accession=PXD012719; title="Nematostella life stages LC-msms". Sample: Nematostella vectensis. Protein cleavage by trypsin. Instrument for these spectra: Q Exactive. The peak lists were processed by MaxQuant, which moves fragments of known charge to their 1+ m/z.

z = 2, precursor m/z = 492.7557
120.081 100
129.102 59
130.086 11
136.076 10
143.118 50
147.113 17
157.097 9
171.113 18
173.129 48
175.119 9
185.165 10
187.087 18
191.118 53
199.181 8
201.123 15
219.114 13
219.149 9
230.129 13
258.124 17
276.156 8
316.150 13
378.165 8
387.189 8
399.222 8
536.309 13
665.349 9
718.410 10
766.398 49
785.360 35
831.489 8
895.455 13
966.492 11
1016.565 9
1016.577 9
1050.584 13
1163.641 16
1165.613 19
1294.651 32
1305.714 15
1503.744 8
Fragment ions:
* 147.113 = y1
* 276.156 = y2
* 536.309 = y4
* 665.349 = y5
* 766.398 = y6
* 219.114 = b2
* 129.102 = y1-H2O
* 130.086 = y1-NH3
* 895.455 = y7-H2O
* 191.118 = a2
* 378.165 = int(FTE)
* 120.081 = immonium F
Proposed peptide: AFTEFLEK
Chance of being right: 99%
PTMs: none
Calculated mass: 983.4964 Da
Precursor mass error: +0.5 ppm
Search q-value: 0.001
Protein: Uncharacterized protein (NEMVEDRAFT_v1g246312, A7SN52)
Taxon: Nematostella vectensis
Cleavage: one end was not made by the enzyme